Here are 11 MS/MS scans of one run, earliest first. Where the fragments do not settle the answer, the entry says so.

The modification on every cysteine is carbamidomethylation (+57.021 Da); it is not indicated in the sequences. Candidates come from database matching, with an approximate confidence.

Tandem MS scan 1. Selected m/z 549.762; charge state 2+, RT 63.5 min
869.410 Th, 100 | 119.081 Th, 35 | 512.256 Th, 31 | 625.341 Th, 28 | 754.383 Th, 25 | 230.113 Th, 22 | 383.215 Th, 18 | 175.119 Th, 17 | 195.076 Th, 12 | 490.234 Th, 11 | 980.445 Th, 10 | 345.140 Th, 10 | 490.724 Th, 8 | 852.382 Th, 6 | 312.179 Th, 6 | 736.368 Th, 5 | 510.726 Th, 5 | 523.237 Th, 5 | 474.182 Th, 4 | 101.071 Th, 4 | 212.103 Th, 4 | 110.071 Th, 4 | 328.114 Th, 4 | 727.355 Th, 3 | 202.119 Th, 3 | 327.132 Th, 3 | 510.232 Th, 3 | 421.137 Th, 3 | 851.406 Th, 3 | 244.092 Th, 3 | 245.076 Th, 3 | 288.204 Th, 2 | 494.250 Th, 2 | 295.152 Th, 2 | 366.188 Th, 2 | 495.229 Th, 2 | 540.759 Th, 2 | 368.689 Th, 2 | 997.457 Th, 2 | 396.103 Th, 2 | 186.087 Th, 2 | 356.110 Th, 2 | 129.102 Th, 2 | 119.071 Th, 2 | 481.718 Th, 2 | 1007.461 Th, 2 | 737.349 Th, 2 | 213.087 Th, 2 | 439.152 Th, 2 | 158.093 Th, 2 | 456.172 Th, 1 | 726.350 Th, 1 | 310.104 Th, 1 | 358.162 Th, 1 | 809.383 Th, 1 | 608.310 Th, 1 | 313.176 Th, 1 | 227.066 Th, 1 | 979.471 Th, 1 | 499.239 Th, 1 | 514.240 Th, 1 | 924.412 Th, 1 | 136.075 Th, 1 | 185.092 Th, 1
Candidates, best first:
* TQDEIEAHR (0.99)
Modifications: none
Taxon: Saccharomyces cerevisiae
Fragment ions: 101.071 immonium Q; 110.071 immonium H; 158.093 y1-NH3; 175.119 y1; 202.119 a2; 212.103 b2-H2O; 213.087 b2-NH3; 227.066 int. DE-H2O; 230.113 b2; 244.092 int. QD; 245.076 int. DE; 295.152 y2-NH3; 312.179 y2; 313.176 y5^2+; 327.132 b3-H2O; 328.114 b3-NH3; 345.140 b3; 358.162 int. DEI; 366.188 y3-NH3; 368.689 y6-H2O^2+; 383.215 y3; 456.172 b4-H2O; 474.182 b4; 490.234 y8-H2O^2+; 490.724 y8-NH3^2+; 494.250 y4-H2O; 495.229 y4-NH3; 499.239 y8^2+; 512.256 y4; 540.759 precursor-H2O^2+; 608.310 y5-NH3; 625.341 y5; 736.368 y6-H2O; 754.383 y6; 851.406 y7-H2O; 852.382 y7-NH3; 869.410 y7; 924.412 b8; 980.445 y8-NH3

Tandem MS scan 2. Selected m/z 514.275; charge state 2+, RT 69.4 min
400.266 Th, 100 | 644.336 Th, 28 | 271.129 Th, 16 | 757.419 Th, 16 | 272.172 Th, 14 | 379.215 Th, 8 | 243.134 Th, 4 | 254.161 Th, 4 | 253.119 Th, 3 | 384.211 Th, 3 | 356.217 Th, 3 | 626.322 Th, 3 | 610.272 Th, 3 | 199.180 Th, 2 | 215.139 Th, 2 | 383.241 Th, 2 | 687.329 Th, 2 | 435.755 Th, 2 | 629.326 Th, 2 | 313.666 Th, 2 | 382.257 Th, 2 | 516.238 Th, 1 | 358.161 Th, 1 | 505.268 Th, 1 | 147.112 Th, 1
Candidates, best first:
* (fo)-ELIEDPRK (0.85)
* another sequence or form (0.15)
Modifications: formylation on the N-terminus
Taxon: Saccharomyces cerevisiae
Fragment ions: 147.112 y1; 243.134 a2; 253.119 b2-H2O; 254.161 int. PR; 271.129 b2; 313.666 y5-H2O^2+; 356.217 a3; 358.161 int. IED; 379.215 y6^2+; 382.257 y3-H2O; 383.241 y3-NH3; 384.211 b3; 400.266 y3; 435.755 y7^2+; 505.268 precursor-H2O^2+; 610.272 b5-H2O; 626.322 y5-H2O; 644.336 y5; 757.419 y6

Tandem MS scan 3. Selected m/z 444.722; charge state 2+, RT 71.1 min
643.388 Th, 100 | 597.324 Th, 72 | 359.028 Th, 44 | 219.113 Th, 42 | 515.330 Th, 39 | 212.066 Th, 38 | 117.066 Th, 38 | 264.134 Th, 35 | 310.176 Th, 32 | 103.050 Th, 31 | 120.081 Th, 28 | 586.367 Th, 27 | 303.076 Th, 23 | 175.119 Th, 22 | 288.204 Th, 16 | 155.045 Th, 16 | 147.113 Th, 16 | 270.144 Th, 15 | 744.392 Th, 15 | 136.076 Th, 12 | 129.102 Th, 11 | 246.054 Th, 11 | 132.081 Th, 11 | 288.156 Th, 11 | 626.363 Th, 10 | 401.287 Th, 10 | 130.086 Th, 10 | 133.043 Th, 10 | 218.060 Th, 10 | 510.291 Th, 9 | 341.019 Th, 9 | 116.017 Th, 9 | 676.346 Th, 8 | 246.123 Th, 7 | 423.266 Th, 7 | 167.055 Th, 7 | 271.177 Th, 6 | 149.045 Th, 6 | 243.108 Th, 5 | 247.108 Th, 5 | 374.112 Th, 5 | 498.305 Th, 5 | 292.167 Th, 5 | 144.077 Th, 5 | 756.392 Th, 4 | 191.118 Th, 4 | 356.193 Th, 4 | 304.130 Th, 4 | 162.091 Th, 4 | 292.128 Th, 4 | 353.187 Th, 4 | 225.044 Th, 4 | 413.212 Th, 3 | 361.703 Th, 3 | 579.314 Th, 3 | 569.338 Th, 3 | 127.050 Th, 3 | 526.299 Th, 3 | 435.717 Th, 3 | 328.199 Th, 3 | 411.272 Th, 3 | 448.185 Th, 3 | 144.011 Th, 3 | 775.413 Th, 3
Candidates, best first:
* (fo)-GCGANILR (0.90)
Modifications: formylation on the N-terminus
Fragment ions: 133.043 immonium C(cam); 175.119 y1; 218.060 a2; 243.108 int. GAN; 246.054 b2; 271.177 y2-NH3; 288.204 y2; 303.076 b3; 356.193 int. GANI; 374.112 b4; 401.287 y3; 435.717 precursor-H2O^2+; 498.305 y4-NH3; 515.330 y4; 569.338 y5-NH3; 586.367 y5; 626.363 y6-NH3; 643.388 y6

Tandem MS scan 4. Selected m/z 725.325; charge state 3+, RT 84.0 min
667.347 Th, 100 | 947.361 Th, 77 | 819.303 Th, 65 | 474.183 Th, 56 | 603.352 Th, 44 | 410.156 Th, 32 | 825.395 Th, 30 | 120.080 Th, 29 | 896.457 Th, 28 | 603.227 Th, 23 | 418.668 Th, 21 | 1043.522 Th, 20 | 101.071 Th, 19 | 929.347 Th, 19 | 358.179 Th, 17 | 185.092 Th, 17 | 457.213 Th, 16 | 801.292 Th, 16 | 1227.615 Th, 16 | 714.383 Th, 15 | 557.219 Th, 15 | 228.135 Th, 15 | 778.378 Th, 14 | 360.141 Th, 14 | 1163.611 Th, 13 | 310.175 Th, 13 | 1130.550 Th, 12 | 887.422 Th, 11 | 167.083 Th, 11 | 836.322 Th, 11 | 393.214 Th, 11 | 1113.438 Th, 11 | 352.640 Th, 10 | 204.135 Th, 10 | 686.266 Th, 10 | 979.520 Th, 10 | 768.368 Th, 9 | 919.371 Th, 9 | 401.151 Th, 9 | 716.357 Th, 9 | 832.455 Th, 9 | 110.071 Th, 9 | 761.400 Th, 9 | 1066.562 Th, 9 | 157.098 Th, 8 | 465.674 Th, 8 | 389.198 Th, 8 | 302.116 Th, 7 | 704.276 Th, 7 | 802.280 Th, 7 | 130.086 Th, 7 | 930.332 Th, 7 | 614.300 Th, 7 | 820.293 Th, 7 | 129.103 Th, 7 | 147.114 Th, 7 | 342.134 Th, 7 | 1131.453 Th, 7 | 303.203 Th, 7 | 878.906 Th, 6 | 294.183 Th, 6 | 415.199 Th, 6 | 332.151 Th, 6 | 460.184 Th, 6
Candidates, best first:
* (fo)-HGHNETDQPSFTQPLM(ox)YK (0.90)
Modifications: formylation on the N-terminus and oxidation on M16
Taxon: Saccharomyces cerevisiae
Fragment ions: 101.071 immonium Q; 110.071 immonium H; 120.080 immonium F; 129.103 y1-H2O; 130.086 y1-NH3; 147.114 y1; 157.098 int. PS-CO; 167.083 int. PS-H2O; 185.092 int. PS; 302.116 b5^2+; 310.175 y2; 332.151 a3; 342.134 b3-H2O; 352.640 b6^2+; 358.179 int. PLM(ox); 360.141 b3; 393.214 y3-CH4SO; 401.151 b7-H2O^2+; 410.156 b7^2+; 457.213 y3; 465.674 b8-NH3^2+; 474.183 b4; 557.219 b10-H2O^2+; 603.227 b5; 603.352 y5-CH4SO; 614.300 y10^2+; 667.347 y5; 686.266 b6-H2O; 704.276 b6; 778.378 y6-NH3; 801.292 b7-H2O; 802.280 b7-NH3; 819.303 b7; 832.455 y7-CH4SO; 896.457 y7; 919.371 a8; 929.347 b8-H2O; 930.332 b8-NH3; 947.361 b8; 979.520 y8-CH4SO; 1043.522 y8; 1066.562 y9-CH4SO; 1113.438 b10-H2O; 1130.550 y9; 1131.453 b10; 1163.611 y10-CH4SO; 1227.615 y10

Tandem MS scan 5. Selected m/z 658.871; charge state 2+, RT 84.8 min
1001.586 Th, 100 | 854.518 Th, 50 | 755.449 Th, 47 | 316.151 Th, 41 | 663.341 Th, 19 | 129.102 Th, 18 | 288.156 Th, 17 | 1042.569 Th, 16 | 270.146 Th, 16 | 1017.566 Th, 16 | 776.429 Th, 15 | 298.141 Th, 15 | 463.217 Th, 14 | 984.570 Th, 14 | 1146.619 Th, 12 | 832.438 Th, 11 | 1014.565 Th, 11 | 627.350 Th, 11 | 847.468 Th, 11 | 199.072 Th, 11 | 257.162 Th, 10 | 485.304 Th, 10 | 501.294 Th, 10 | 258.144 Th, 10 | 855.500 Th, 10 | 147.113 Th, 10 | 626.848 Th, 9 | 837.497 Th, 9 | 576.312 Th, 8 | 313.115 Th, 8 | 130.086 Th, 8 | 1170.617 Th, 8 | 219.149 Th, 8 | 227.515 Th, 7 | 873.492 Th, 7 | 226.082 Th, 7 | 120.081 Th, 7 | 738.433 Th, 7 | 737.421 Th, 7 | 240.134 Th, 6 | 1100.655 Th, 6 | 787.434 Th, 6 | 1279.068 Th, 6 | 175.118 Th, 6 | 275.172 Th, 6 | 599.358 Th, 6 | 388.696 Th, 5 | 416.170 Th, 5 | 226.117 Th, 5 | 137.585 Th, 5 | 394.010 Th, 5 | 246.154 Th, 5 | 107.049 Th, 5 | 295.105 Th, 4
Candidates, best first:
* (fo)-TSVFVNRPLQK (0.90)
Modifications: formylation on the N-terminus
Taxon: Saccharomyces cerevisiae
Fragment ions: 120.081 immonium F; 129.102 y1-H2O; 130.086 y1-NH3; 147.113 y1; 199.072 b2-H2O; 257.162 y2-H2O; 258.144 y2-NH3; 275.172 y2; 288.156 a3; 298.141 b3-H2O; 316.151 b3; 463.217 b4; 485.304 y4; 501.294 y8^2+; 738.433 y6-NH3; 755.449 y6; 832.438 b7; 837.497 y7-NH3; 854.518 y7; 984.570 y8-NH3; 1001.586 y8; 1014.565 a9; 1042.569 b9; 1100.655 y9; 1170.617 b10

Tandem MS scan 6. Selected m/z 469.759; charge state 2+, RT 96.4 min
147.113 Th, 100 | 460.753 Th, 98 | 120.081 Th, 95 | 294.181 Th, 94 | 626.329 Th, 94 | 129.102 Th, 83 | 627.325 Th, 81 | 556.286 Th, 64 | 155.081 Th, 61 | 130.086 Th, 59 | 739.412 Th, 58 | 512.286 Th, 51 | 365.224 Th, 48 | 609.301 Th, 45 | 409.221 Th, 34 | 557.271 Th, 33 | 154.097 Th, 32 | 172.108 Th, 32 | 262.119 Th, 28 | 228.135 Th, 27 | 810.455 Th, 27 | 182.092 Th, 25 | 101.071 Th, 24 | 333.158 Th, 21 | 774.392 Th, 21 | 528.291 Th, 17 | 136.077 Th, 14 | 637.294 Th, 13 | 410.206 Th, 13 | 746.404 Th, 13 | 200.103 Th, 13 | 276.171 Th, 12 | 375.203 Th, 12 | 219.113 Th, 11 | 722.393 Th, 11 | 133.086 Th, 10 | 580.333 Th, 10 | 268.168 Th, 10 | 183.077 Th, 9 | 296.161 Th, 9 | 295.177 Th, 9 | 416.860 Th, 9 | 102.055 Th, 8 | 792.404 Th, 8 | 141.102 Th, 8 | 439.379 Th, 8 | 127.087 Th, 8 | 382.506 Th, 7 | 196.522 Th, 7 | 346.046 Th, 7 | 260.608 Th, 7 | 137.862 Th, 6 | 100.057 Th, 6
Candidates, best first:
* QALNFAFK (0.99)
Modifications: none
Fragment ions: 101.071 a1; 120.081 immonium F; 129.102 y1-H2O; 130.086 y1-NH3; 147.113 y1; 172.108 a2; 182.092 b2-H2O; 183.077 b2-NH3; 200.103 b2; 219.113 int. FA; 228.135 int. LN; 262.119 int. NF; 276.171 y2-H2O; 294.181 y2; 295.177 b3-H2O; 296.161 b3-NH3; 333.158 int. NFA; 375.203 int. LNF; 409.221 b4-H2O; 410.206 b4-NH3; 460.753 precursor-H2O^2+; 512.286 y4; 556.286 b5-H2O; 557.271 b5-NH3; 609.301 y5-NH3; 626.329 y5; 627.325 b6-H2O; 722.393 y6-NH3; 739.412 y6; 774.392 b7-H2O; 792.404 b7; 810.455 y7

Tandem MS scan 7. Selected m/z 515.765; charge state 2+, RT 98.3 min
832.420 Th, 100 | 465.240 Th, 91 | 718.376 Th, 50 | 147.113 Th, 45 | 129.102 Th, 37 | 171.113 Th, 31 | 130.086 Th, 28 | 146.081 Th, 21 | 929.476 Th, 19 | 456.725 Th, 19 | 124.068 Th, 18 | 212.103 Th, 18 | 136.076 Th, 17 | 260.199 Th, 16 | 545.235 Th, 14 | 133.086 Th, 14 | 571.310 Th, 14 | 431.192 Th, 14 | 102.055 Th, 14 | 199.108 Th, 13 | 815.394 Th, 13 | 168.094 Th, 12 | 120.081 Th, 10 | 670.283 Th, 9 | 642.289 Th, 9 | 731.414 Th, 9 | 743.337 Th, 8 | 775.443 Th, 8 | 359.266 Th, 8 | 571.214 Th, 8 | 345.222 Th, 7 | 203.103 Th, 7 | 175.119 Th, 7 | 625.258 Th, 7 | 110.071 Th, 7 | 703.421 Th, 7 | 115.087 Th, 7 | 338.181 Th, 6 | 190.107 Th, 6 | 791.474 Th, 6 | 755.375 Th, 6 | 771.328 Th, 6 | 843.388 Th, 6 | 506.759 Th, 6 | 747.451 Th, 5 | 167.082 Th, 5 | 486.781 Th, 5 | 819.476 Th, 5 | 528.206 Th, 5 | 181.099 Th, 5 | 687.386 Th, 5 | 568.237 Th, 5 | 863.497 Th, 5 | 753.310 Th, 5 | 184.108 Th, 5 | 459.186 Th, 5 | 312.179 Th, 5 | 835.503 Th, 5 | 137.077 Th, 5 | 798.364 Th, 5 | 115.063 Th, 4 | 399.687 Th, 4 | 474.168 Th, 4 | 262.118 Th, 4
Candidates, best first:
* TPNFD(-h2o)DVLK (0.45)
* TPNFDD(-h2o)VLK (0.40)
Same sequence; the site is what is uncertain.
Taxon: Saccharomyces cerevisiae
Fragment ions under the best match: 120.081 immonium F; 129.102 y1-H2O; 130.086 y1-NH3; 147.113 y1; 171.113 a2; 181.099 b2-H2O; 184.108 int. PN-CO; 199.108 b2; 212.103 int. PN; 260.199 y2; 262.118 int. NF; 359.266 y3; 456.725 y8-NH3^2+; 459.186 int. FD(-h2o)DV; 465.240 y8^2+; 506.759 precursor-H2O^2+; 571.214 int. PNFD(-h2o)D; 571.310 y5; 670.283 int. PNFD(-h2o)DV; 718.376 y6; 743.337 a7; 771.328 b7; 815.394 y7-NH3; 832.420 y7; 929.476 y8

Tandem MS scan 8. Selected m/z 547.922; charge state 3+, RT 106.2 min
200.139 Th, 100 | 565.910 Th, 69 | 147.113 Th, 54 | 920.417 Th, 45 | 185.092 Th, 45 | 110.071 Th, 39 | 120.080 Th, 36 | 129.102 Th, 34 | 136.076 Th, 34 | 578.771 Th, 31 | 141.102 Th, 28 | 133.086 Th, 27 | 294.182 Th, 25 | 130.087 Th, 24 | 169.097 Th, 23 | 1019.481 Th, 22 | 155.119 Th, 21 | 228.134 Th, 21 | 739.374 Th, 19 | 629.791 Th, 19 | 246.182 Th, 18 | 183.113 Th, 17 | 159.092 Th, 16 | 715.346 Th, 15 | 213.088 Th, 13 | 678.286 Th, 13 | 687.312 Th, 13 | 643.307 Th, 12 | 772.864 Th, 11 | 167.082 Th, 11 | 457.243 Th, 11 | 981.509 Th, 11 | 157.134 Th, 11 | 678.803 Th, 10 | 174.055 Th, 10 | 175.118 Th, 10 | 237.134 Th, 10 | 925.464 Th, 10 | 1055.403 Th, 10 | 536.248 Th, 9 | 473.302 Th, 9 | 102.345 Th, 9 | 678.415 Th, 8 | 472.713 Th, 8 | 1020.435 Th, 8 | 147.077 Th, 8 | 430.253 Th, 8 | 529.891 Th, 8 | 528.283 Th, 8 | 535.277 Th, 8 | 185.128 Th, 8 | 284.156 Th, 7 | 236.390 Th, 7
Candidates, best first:
* DPSSVHVSW(kyn)DAYFK (0.90)
Modifications: oxidation to kynurenine on W9
Taxon: Saccharomyces cerevisiae
Fragment ions: 110.071 immonium H; 120.080 immonium F; 129.102 y1-H2O; 130.087 y1-NH3; 136.076 immonium Y; 147.113 y1; 159.092 immonium W; 185.092 a2; 213.088 b2; 237.134 int. VH; 294.182 y2; 457.243 y3; 528.283 y4; 578.771 y9^2+; 643.307 y5; 715.346 y12^2+; 920.417 y7; 1019.481 y8

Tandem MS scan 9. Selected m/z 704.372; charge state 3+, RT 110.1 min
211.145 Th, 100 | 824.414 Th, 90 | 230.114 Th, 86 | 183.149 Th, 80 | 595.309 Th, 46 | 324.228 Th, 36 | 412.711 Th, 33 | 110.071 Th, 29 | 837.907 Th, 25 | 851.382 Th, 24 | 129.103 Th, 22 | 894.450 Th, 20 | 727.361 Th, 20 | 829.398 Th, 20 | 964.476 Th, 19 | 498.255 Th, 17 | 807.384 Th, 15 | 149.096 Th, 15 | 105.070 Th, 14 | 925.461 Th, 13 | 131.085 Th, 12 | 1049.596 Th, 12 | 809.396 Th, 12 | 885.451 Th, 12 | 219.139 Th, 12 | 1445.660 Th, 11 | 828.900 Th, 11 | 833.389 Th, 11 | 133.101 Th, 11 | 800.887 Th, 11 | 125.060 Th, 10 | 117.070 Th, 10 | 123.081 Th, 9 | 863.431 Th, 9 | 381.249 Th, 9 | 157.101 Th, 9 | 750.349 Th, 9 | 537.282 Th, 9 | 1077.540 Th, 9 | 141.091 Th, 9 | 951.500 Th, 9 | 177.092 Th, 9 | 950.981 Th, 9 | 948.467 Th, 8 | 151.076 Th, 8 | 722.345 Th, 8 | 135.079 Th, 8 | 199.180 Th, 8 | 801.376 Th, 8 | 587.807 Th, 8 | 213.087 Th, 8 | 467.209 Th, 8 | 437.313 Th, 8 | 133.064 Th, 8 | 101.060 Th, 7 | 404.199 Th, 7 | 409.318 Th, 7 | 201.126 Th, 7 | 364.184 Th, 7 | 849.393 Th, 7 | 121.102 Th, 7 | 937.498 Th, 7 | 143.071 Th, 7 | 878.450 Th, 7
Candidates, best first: unknown

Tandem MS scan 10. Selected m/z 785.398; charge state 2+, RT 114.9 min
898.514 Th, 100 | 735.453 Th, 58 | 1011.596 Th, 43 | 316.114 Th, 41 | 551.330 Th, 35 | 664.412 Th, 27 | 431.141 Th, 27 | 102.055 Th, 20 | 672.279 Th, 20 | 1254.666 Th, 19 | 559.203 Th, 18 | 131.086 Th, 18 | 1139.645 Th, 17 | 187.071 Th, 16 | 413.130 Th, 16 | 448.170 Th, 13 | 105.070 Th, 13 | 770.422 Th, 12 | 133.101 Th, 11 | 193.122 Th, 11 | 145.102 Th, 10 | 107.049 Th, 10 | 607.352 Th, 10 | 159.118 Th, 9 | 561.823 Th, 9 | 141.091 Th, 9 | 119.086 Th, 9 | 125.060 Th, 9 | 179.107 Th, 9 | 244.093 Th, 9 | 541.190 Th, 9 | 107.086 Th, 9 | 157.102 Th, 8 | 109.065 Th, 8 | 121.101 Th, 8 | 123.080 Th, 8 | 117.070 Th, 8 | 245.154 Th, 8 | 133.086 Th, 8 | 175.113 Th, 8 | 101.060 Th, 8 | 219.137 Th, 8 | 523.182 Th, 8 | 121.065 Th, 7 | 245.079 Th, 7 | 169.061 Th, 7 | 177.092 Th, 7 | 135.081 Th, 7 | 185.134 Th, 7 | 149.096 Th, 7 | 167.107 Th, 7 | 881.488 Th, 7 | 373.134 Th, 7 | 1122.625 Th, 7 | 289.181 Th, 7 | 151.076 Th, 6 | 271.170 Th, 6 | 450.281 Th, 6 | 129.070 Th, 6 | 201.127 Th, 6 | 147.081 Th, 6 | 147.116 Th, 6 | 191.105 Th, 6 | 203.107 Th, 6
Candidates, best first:
* (fo)-SAEDQLYAITFRK (0.85)
* another sequence or form (0.15)
Modifications: formylation on the N-terminus
Taxon: Saccharomyces cerevisiae
Fragment ions: 102.055 immonium E; 169.061 b2-H2O; 187.071 b2; 244.093 int. DQ; 245.079 int. ED; 316.114 b3; 373.134 int. EDQ; 413.130 b4-H2O; 431.141 b4; 450.281 y3; 541.190 b5-H2O; 551.330 y4; 559.203 b5; 561.823 y9-NH3^2+; 664.412 y5; 672.279 b6; 735.453 y6; 881.488 y7-NH3; 898.514 y7; 1011.596 y8; 1122.625 y9-NH3; 1139.645 y9; 1254.666 y10

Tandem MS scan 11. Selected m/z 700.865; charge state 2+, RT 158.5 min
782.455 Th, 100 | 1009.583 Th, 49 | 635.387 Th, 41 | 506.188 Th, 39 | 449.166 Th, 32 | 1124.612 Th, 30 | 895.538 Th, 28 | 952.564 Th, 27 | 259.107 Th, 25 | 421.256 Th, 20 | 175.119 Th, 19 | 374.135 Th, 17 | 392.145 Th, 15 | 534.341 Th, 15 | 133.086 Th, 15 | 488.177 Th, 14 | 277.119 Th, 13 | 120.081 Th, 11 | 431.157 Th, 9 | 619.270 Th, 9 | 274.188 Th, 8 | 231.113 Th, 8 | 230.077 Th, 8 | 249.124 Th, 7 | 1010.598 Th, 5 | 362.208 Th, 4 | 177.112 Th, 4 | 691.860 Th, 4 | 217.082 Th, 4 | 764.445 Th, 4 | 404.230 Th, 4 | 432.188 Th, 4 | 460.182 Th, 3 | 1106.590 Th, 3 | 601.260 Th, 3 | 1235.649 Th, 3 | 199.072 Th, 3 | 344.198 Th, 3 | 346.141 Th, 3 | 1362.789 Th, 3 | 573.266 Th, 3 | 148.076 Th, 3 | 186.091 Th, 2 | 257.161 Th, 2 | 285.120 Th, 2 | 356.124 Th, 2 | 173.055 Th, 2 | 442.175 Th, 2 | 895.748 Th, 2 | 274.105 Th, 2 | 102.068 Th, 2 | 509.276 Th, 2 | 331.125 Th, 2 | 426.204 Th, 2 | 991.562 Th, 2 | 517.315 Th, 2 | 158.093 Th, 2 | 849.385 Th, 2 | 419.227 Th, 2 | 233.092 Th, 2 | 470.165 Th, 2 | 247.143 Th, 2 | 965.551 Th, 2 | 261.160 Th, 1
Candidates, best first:
* (fo)-FTDGGLFTLFVR (0.70)
* FT(fo)DGGLFTLFVR (0.20)
Same sequence; the site is what is uncertain.
Taxon: Saccharomyces cerevisiae
Fragment ions under the best match: 120.081 immonium F; 148.076 a1; 158.093 y1-NH3; 173.055 int. DG; 175.119 y1; 199.072 int. TD-H2O; 217.082 int. TD; 230.077 int. DGG; 247.143 int. FV; 249.124 a2; 257.161 y2-NH3; 259.107 b2-H2O; 261.160 int. LF; 274.105 int. TDG; 274.188 y2; 277.119 b2; 331.125 int. TDGG; 344.198 int. LFT-H2O; 362.208 int. LFT; 374.135 b3-H2O; 392.145 b3; 404.230 y3-NH3; 419.227 int. GLFT; 421.256 y3; 431.157 b4-H2O; 449.166 b4; 488.177 b5-H2O; 506.188 b5; 509.276 int. FTLF; 517.315 y4-NH3; 534.341 y4; 601.260 b6-H2O; 619.270 b6; 635.387 y5; 691.860 precursor-H2O^2+; 764.445 y6-H2O; 782.455 y6; 849.385 b8-H2O; 895.538 y7; 952.564 y8; 1009.583 y9; 1106.590 y10-H2O; 1124.612 y10

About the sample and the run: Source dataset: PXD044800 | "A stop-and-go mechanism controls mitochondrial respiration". Species sampled: Saccharomyces cerevisiae. Cleavage enzyme: trypsin. Which instrument? Orbitrap Exploris 480.